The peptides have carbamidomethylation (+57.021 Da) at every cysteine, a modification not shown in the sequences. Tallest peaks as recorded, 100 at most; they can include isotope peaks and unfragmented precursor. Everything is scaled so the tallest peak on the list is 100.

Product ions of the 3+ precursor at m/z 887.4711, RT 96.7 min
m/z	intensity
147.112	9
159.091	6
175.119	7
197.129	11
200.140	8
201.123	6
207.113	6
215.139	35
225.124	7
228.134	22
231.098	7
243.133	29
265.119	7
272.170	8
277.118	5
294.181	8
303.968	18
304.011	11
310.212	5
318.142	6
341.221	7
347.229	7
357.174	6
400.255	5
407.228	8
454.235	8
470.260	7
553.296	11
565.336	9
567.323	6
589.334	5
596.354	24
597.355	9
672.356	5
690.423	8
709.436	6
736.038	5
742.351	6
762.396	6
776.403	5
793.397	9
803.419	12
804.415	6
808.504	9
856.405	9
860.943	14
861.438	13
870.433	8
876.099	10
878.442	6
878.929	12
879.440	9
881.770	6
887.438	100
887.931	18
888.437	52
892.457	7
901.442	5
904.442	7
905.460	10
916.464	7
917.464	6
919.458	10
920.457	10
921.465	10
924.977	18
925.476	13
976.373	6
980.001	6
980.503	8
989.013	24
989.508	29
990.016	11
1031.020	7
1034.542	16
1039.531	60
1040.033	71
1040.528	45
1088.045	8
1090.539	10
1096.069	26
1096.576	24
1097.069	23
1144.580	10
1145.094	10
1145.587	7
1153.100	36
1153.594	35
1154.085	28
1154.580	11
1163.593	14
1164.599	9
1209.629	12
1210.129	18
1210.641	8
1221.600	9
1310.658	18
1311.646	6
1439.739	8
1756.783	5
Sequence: ELLNLTQQDYVNRIEELNQSLK, 99%
Modifications: none; Theoretical neutral mass: 2659.3817 Da; Precursor mass error: +3.7 ppm; Explained intensity: 50%; Bond coverage: 13 of 21; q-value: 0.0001; Protein's organism: Bos taurus; Observed mass: 2659.391 Da; Stretches of unproven order: E1-L2, Y10-V11, N12-E16, N18-Q19, S20-L21
Peak assignments: 1040.033 = y17++ M+1 | 1039.531 = y17++ | 1040.528 = y17++ M+2 | 1153.100 = y19++ | 215.139 = a2+ | 1153.594 = y19++ M+1 | 243.133 = b2+ | 989.508 = y16++ M+1 | 1096.069 = y18++ | 1096.576 = y18++ M+1 | 989.013 = y16++ | 1097.069 = y18++ M+2 | 228.134 = int. LN | 1210.129 = y20++ M+1 | 924.977 = y15++ | 860.943 = y14++ | 925.476 = y15++ M+1 | 861.438 = y14++ M+1 | 803.419 = y13++ | 1209.629 = y20++ | 990.016 = y16++ M+2 | 1144.580 = y19-NH3++ | 565.336 = b5-H2O+ | 147.112 = y1+ | 1210.641 = y20++ M+2 | 200.140 = int. LN-CO | 980.503 = y16-NH3++ | 407.228 = y7-H2O++ | 347.229 = y3+ | 225.124 = b2-H2O+ | 470.260 = b4+ | 916.464 = y15-NH3++ | 1031.020 = y17-NH3++ | 980.001 = b16++ | 201.123 = int. SL | 357.174 = int. ELN | 672.356 = y11++ | 589.334 = y5+

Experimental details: Sample organism: Bos taurus. Sample conditions: material: hypothalamic arcuate nucleus. The digest was prepared with trypsin. Tandem mass spectra were obtained on Q Exactive HF by means of HCD fragmentation.